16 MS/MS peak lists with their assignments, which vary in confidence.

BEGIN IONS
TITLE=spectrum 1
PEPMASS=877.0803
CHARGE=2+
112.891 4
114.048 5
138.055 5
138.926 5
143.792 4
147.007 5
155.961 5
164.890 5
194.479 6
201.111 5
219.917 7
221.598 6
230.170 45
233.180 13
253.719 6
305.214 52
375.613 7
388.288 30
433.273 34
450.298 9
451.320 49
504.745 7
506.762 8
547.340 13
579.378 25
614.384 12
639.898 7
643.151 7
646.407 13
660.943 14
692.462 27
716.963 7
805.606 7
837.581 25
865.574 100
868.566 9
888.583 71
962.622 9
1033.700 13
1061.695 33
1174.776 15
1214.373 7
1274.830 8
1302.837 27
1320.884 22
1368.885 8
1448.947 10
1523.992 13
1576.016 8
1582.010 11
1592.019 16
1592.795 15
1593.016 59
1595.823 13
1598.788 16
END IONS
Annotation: {"451.320": "y1", "579.378": "y2", "692.462": "y3", "888.583": "y5", "1320.884": "y6", "660.943": "y6²⁺", "433.273": "b1", "865.574": "b2", "962.622": "b3", "1061.695": "b4", "1174.776": "b5", "1302.837": "b6", "837.581": "a2", "1033.700": "a4", "868.566": "parent-NH3²⁺", "305.214": "tag ion"}
Putative IDs: {"[TMTpro]-QK[TMTpro]PVLQK[TMTpro]": "near certain"}
Precursor mass error: +1.0 ppm
Intensity explained: 55%
Species: Mus musculus
Order not shown by the fragments: none

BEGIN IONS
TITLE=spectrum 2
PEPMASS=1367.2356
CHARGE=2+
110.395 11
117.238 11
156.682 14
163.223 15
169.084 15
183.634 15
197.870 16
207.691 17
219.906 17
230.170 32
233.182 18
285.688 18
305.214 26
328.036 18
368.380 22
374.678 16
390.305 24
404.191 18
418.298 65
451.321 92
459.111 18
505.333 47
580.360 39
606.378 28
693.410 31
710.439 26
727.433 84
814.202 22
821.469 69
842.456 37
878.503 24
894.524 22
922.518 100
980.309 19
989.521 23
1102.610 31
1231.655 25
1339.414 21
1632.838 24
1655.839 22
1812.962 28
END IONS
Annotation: {"451.321": "y1", "580.360": "y2", "727.433": "y3", "842.456": "y4", "989.521": "y5", "1102.610": "y6", "1231.655": "y7", "418.298": "b1", "505.333": "b2", "606.378": "b3", "693.410": "b4", "821.469": "b5", "922.518": "b6", "390.305": "a1", "894.524": "a6", "305.214": "tag ion"}
Putative IDs: {"[TMTpro]-LSTSQTPQQQVELFDFEK[TMTpro]": "near certain"}
Precursor mass error: +1.8 ppm
Intensity explained: 61%
Species: Mus musculus
Order not shown by the fragments: P7-V11

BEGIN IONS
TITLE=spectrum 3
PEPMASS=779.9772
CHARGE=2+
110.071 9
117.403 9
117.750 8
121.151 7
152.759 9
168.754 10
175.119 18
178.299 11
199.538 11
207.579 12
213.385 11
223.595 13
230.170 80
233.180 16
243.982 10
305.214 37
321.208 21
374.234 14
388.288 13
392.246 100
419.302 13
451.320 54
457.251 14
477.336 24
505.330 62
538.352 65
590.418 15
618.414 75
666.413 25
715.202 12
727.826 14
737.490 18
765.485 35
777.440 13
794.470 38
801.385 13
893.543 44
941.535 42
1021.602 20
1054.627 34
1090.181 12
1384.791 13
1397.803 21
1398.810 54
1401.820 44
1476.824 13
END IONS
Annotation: {"451.320": "y1", "538.352": "y2", "666.413": "y3", "794.470": "y4", "941.535": "y5", "1054.627": "y6", "392.246": "b1", "505.330": "b2", "618.414": "b3", "765.485": "b4", "893.543": "b5", "1021.602": "b6", "777.440": "y4-NH3", "477.336": "a2", "590.418": "a3", "737.490": "a4", "305.214": "tag ion"}
Putative IDs: {"[TMTpro]-SILFQQSK[TMTpro]": "near certain"}
Precursor mass error: +1.5 ppm
Intensity explained: 58%
Species: Mus musculus
Order not shown by the fragments: none

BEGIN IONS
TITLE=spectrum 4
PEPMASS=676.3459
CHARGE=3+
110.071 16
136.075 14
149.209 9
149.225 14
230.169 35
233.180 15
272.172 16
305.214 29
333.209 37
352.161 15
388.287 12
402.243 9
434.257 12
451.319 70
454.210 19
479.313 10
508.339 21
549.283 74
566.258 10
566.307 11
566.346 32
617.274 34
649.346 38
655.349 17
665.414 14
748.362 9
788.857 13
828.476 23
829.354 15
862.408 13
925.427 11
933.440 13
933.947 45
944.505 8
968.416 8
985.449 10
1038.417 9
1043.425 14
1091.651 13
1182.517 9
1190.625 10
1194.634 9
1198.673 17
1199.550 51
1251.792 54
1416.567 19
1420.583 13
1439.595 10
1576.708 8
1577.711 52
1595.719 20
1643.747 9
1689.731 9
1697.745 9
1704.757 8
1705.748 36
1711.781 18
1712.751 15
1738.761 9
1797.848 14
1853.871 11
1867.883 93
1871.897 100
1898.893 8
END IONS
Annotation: {"451.319": "y1", "566.346": "y2", "665.414": "y3", "333.209": "y3²⁺", "828.476": "y4", "1198.673": "y7", "454.210": "b1", "617.274": "b2", "829.354": "b4", "985.449": "b5", "1199.550": "b7", "1576.708": "b10", "788.857": "b10²⁺", "1182.517": "b7-NH3", "136.075": "Y immonium", "305.214": "tag ion"}
Putative IDs: {"[+304.2071]-C[+45.9877]YPDRVDYVDK[+304.2071]": "very likely"}
Species: Mus musculus

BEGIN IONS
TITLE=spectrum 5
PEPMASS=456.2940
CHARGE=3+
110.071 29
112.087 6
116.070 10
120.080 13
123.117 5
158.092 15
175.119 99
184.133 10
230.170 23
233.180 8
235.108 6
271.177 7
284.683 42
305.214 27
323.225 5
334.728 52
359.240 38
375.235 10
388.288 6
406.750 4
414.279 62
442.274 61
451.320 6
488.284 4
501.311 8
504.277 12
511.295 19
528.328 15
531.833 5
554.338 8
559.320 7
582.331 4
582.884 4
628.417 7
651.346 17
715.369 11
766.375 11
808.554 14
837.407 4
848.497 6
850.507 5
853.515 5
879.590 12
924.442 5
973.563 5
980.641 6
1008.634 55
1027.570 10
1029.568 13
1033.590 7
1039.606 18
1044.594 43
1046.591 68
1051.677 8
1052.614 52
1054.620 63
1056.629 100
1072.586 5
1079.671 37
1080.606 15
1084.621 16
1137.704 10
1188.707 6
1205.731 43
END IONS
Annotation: {"175.119": "y1", "359.240": "y3", "488.284": "y4", "559.320": "y5", "808.554": "b2", "879.590": "b3", "1008.634": "b4", "1079.671": "b5", "158.092": "y1-NH3", "271.177": "y2-NH3", "980.641": "a4", "1051.677": "a5", "112.087": "R-NH3 immonium", "305.214": "tag ion"}
Putative IDs: {"[TMTpro]-AK[TMTpro]AEAIR": "very likely"}
Precursor mass error: +0.9 ppm
Intensity explained: 26%
Species: Mus musculus
Order not shown by the fragments: A1-K2

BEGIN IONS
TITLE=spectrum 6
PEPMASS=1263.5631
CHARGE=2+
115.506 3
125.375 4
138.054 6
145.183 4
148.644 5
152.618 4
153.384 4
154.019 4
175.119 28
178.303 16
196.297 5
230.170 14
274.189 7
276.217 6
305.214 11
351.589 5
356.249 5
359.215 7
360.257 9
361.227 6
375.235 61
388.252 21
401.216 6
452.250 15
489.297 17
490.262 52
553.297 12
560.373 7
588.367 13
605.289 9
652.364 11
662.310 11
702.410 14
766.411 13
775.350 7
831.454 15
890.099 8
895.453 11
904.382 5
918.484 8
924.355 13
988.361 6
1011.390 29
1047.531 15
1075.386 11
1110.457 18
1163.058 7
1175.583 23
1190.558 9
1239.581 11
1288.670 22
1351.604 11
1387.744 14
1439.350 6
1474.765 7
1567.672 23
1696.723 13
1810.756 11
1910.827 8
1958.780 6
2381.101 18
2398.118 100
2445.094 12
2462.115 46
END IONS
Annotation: {"175.119": "y1", "274.189": "y2", "375.235": "y3", "490.262": "y4", "605.289": "y5", "988.361": "y8", "1075.386": "y9", "452.250": "b1", "553.297": "b2", "652.364": "b3", "766.411": "b4", "895.453": "b5", "1239.581": "b8", "924.355": "y8-CH4SO", "1011.390": "y9-CH4SO", "1110.457": "y10-CH4SO", "1351.604": "y12-CH4SO", "1567.672": "y14-CH4SO", "1696.723": "y15-CH4SO", "1810.756": "y16-CH4SO", "489.297": "b2-CH4SO", "588.367": "b3-CH4SO", "702.410": "b4-CH4SO", "831.454": "b5-CH4SO", "918.484": "b6-CH4SO", "1047.531": "b7-CH4SO", "1175.583": "b8-CH4SO", "1288.670": "b9-CH4SO", "1387.744": "b10-CH4SO", "1474.765": "b11-CH4SO", "305.214": "tag ion"}
Putative IDs: {"[+304.2071]-M[+15.9949]TVNESEQLVSC[+45.9877]SM[+15.9949]DDTVR": "very likely"}
Species: Mus musculus

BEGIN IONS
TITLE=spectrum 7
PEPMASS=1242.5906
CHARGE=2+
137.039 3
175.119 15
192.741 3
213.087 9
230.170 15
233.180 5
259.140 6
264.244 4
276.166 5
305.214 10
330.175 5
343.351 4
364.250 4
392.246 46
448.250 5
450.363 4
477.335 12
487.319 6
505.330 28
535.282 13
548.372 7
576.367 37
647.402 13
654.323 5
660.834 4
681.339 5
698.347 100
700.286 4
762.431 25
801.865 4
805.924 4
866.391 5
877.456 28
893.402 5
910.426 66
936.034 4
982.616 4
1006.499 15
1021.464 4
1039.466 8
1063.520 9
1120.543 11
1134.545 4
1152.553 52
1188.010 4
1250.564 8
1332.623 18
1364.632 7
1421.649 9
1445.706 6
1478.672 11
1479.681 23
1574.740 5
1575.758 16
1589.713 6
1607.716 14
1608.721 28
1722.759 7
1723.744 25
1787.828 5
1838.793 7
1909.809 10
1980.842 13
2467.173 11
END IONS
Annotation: {"175.119": "y1", "276.166": "y2", "448.250": "y4", "535.282": "y5", "698.347": "y6", "910.426": "y8", "1039.466": "y9", "1152.553": "y10", "1364.632": "y12", "1421.649": "y13", "1478.672": "y14", "1607.716": "y15", "392.246": "b1", "505.330": "b2", "576.367": "b3", "647.402": "b4", "762.431": "b5", "877.456": "b6", "1006.499": "b7", "1063.520": "b8", "1120.543": "b9", "1332.623": "b11", "1445.706": "b12", "1574.740": "b13", "259.140": "y2-NH3", "330.175": "y3-NH3", "893.402": "y8-NH3", "1021.464": "y9-H2O", "1134.545": "y10-H2O", "1589.713": "y15-H2O", "487.319": "b2-H2O", "364.250": "a1", "477.335": "a2", "548.372": "a3", "213.087": "int. PD", "305.214": "tag ion"}
Putative IDs: {"[TMTpro]-SLAADDEGGPDLEPDYSTATR": "near certain"}
Precursor mass error: +1.7 ppm
Intensity explained: 73%
Species: Mus musculus
Order not shown by the fragments: P10-D11, P14-D15, T18-A19

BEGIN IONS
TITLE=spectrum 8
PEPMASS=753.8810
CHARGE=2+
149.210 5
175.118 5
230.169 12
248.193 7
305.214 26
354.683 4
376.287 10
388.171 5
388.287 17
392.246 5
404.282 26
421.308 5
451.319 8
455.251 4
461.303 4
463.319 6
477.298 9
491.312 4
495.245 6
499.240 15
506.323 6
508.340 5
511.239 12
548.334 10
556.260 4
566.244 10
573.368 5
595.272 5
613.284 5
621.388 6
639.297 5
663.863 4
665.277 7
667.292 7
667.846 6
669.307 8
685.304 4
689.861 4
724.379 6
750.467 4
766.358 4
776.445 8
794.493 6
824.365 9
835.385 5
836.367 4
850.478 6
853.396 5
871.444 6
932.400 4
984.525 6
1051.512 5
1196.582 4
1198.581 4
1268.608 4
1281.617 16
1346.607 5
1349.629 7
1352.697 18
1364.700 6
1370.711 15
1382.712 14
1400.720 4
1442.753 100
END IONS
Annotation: {"175.118": "y1", "392.246": "b1", "724.379": "b5", "871.444": "b6", "984.525": "b7", "766.358": "y6-NH3", "853.396": "y7-NH3", "1051.512": "y10-CH4SO", "305.214": "tag ion"}
Putative IDs: {"[TMTpro]-SSASSFLNM[Oxidation]SR": "very likely"}
Precursor mass error: +0.4 ppm
Intensity explained: 12%
Species: Mus musculus
Order not shown by the fragments: S2-S5, N8-S10

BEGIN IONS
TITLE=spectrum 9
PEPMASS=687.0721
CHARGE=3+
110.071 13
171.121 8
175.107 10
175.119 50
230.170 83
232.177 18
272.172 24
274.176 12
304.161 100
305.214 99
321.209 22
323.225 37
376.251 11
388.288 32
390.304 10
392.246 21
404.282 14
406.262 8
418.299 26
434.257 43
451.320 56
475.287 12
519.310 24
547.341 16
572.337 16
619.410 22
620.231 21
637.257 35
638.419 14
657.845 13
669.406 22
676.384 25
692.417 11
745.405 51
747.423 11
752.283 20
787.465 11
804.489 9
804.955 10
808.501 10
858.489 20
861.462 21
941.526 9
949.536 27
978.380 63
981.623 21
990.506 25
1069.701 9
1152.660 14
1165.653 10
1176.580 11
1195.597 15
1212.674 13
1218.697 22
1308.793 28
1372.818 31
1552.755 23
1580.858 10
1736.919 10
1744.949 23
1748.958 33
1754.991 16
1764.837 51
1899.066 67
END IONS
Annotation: {"451.320": "y1", "1069.701": "y3", "692.417": "y6²⁺", "434.257": "b1", "547.341": "b2", "676.384": "b3", "747.423": "b4", "861.462": "b5", "990.506": "b6", "1176.580": "b7", "804.955": "b8²⁺", "406.262": "a1", "305.214": "tag ion"}
Putative IDs: {"[TMTpro]-EIEANEWK[TMTpro]K[TMTpro]": "near certain"}
Precursor mass error: +0.7 ppm
Intensity explained: 21%
Species: Mus musculus
Order not shown by the fragments: none

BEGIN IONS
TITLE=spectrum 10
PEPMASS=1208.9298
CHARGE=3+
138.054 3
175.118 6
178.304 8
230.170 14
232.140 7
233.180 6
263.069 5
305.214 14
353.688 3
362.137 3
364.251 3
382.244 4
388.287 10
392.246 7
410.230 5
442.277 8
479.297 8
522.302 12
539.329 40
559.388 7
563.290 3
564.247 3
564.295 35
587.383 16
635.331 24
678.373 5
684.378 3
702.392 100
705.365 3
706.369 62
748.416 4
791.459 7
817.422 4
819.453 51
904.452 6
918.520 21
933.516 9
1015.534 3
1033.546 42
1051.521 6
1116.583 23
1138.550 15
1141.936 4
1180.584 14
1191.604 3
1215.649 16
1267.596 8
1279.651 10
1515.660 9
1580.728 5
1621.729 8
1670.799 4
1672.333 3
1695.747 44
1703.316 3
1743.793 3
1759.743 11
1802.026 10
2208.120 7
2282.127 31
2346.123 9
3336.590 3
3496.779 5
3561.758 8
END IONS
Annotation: {"175.118": "y1", "232.140": "y2", "442.277": "y4", "539.329": "y5", "702.392": "y6", "817.422": "y7", "904.452": "y8", "1051.521": "y9", "1138.550": "y10", "1267.596": "y11", "1515.660": "y13", "1759.743": "y15", "2346.123": "y18", "392.246": "b1", "564.295": "b3", "635.331": "b4", "706.369": "b5", "819.453": "b6", "918.520": "b7", "1033.546": "b8", "1180.584": "b9", "1279.651": "b10", "933.516": "b13²⁺", "522.302": "y5-NH3", "1695.747": "y15-CH4SO", "2282.127": "y18-CH4SO", "1015.534": "b8-H2O", "1116.583": "b9-CH4SO", "1215.649": "b10-CH4SO", "1802.026": "b13-CH4SO", "364.251": "a1", "678.373": "a5", "791.459": "a6", "263.069": "int. DM[+15.9949]", "362.137": "int. VDM[+15.9949]", "587.383": "int. PGK[+304.2071]", "305.214": "tag ion"}
Putative IDs: {"[+304.2071]-SGDAAIVDM[+15.9949]VPGK[+304.2071]PM[+15.9949]C[+45.9877]VESFSDYPPLGR": "very likely"}
Species: Mus musculus

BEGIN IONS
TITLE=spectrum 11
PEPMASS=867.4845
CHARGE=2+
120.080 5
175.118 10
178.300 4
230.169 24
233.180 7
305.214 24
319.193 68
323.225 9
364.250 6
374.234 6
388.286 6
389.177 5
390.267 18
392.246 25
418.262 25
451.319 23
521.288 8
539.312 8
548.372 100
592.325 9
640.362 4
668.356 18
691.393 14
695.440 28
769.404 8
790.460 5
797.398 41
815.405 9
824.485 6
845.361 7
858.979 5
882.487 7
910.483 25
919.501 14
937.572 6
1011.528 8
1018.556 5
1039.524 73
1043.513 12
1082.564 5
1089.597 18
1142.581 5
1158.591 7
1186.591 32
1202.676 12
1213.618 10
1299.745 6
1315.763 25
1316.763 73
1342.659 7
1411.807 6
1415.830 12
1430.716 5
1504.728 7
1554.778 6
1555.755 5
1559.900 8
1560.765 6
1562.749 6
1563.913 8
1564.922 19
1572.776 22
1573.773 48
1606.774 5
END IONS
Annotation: {"451.319": "y1", "548.372": "y2", "695.440": "y3", "824.485": "y4", "937.572": "y5", "392.246": "b1", "539.312": "b2", "668.356": "b3", "797.398": "b4", "910.483": "b5", "1039.524": "b6", "1186.591": "b7", "364.250": "a1", "640.362": "a3", "769.404": "a4", "882.487": "a5", "1011.528": "a6", "1158.591": "a7", "120.080": "F immonium", "305.214": "tag ion"}
Putative IDs: {"[TMTpro]-SFEELEFPK[TMTpro]": "near certain"}
Precursor mass error: +0.7 ppm
Intensity explained: 43%
Species: Mus musculus
Order not shown by the fragments: none

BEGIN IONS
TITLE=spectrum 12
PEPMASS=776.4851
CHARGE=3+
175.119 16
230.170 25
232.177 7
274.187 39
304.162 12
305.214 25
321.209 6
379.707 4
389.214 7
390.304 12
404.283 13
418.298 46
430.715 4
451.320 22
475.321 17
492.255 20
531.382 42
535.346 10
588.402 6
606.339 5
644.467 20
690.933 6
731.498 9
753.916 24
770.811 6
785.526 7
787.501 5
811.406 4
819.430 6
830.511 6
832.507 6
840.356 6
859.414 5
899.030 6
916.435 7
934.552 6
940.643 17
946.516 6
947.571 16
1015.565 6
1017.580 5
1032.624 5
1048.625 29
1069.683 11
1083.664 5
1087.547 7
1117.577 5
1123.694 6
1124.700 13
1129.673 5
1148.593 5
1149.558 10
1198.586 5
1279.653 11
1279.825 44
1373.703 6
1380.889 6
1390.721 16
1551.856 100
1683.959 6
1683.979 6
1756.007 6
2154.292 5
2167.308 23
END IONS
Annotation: {"451.320": "y1", "940.643": "y3", "1069.683": "y4", "535.346": "y4²⁺", "1279.825": "y6", "690.933": "y7²⁺", "1683.979": "y10", "899.030": "y11²⁺", "418.298": "b1", "531.382": "b2", "644.467": "b3", "731.498": "b4", "947.571": "b6", "1048.625": "b7", "390.304": "a1", "770.811": "parent-NH3³⁺", "305.214": "tag ion"}
Putative IDs: {"[TMTpro]-LLLSSETPIEGK[TMTpro]K[TMTpro]": "near certain"}
Precursor mass error: +1.8 ppm
Intensity explained: 38%
Species: Mus musculus
Order not shown by the fragments: S5-E6, P8-I9, G11-K12

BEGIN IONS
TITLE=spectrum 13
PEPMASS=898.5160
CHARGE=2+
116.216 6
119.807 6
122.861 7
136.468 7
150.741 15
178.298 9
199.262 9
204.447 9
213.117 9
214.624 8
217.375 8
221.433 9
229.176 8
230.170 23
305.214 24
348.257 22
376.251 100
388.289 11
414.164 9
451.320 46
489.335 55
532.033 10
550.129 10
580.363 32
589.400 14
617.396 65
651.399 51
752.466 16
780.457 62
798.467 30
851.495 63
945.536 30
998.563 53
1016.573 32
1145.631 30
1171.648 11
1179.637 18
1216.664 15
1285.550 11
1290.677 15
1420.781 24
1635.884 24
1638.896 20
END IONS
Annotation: {"451.320": "y1", "580.363": "y2", "651.399": "y3", "798.467": "y4", "945.536": "y5", "1016.573": "y6", "1179.637": "y7", "1420.781": "y9", "376.251": "b1", "489.335": "b2", "617.396": "b3", "780.457": "b4", "851.495": "b5", "998.563": "b6", "1145.631": "b7", "1216.664": "b8", "1290.677": "y8-NH3", "348.257": "a1", "589.400": "a3", "752.466": "a4", "305.214": "tag ion"}
Putative IDs: {"[TMTpro]-ALQYAFFAEK[TMTpro]": "near certain"}
Precursor mass error: +0.5 ppm
Intensity explained: 77%
Species: Mus musculus
Order not shown by the fragments: none

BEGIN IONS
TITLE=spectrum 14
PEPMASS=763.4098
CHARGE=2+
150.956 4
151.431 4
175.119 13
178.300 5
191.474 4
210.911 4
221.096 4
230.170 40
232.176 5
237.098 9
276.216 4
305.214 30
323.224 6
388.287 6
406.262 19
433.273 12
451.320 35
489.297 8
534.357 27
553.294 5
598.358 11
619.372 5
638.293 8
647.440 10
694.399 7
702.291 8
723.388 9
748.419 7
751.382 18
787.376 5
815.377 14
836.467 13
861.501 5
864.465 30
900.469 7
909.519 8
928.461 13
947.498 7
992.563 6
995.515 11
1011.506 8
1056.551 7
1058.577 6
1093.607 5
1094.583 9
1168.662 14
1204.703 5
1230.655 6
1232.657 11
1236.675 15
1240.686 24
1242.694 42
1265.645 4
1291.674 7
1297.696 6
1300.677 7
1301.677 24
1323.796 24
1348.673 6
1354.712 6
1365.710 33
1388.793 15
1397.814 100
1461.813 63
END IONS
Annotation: {"451.320": "y1", "598.358": "y2", "406.262": "b1", "553.294": "b2", "702.291": "b3", "815.377": "b4", "928.461": "b5", "534.357": "y2-CH4SO", "647.440": "y3-CH4SO", "909.519": "y5-CH4SO", "1056.551": "y6-CH4SO", "489.297": "b2-CH4SO", "638.293": "b3-CH4SO", "751.382": "b4-CH4SO", "864.465": "b5-CH4SO", "900.469": "a5", "305.214": "tag ion"}
Putative IDs: {"[+304.2071]-TM[+15.9949]C[+45.9877]LIM[+15.9949]K[+304.2071]": "very likely"}
Species: Mus musculus

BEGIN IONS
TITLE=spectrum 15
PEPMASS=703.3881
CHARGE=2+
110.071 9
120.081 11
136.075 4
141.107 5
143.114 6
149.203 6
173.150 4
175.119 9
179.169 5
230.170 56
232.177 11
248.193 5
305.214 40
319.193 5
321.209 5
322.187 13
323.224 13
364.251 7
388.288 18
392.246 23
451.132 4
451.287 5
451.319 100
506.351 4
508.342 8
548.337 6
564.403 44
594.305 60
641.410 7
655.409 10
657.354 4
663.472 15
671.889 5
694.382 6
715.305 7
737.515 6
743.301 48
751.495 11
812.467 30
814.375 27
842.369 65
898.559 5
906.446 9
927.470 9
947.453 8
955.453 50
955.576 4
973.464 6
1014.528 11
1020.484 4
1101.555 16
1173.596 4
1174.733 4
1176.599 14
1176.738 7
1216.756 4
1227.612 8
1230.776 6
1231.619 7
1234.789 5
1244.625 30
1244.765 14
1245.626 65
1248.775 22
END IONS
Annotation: {"451.319": "y1", "564.403": "y2", "663.472": "y3", "812.467": "y4", "1014.528": "y6", "392.246": "b1", "594.305": "b3", "743.301": "b4", "842.369": "b5", "955.453": "b6", "364.251": "a1", "451.287": "a2", "715.305": "a4", "814.375": "a5", "694.382": "parent-H2O²⁺", "451.132": "int. SDC[+45.9877]V", "305.214": "tag ion"}
Putative IDs: {"[+304.2071]-SSDC[+45.9877]VIK[+304.2071]": "toss-up", "[+304.2071]-SSDC[+45.9877]VLK[+304.2071]": "toss-up"}

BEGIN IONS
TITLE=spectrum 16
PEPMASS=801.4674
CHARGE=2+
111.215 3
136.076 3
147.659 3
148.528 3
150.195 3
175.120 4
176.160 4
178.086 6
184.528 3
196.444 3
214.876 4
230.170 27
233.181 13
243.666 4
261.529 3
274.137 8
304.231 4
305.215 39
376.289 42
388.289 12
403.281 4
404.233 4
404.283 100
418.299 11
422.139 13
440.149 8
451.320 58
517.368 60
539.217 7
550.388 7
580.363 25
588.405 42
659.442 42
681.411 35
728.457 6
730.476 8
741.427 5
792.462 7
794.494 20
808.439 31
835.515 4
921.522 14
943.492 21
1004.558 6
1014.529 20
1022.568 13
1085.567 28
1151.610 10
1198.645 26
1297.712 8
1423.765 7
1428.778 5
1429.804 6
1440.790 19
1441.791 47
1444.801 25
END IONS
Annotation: {"451.320": "y1", "580.363": "y2", "681.411": "y3", "794.494": "y4", "943.492": "y5", "1014.529": "y6", "1085.567": "y7", "1198.645": "y8", "404.283": "b1", "517.368": "b2", "588.405": "b3", "659.442": "b4", "808.439": "b5", "921.522": "b6", "1022.568": "b7", "1151.610": "b8", "1004.558": "b7-H2O", "376.289": "a1", "792.462": "parent-H2O²⁺", "305.215": "tag ion"}
Putative IDs: {"[+304.2071]-VLAAC[+45.9877]LTEK[+304.2071]": "very likely"}

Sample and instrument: Sample: Mus musculus. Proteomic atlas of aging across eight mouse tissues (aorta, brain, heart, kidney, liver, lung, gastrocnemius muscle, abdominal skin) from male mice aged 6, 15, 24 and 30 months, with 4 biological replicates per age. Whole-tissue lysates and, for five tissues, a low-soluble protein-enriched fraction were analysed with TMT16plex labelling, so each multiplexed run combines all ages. Tissue pulverised in liquid nitrogen; whole-tissue lysate in Laemmli buffer or low-soluble fraction after SDS/water washes; S-Trap trypsin digestion, TMT16plex labelling, high-pH RP fractionation; nano-LC C18 on Orbitrap Fusion Lumos, positive DDA. Digestion was done with trypsin. Mass spectrometer: Orbitrap Fusion Lumos.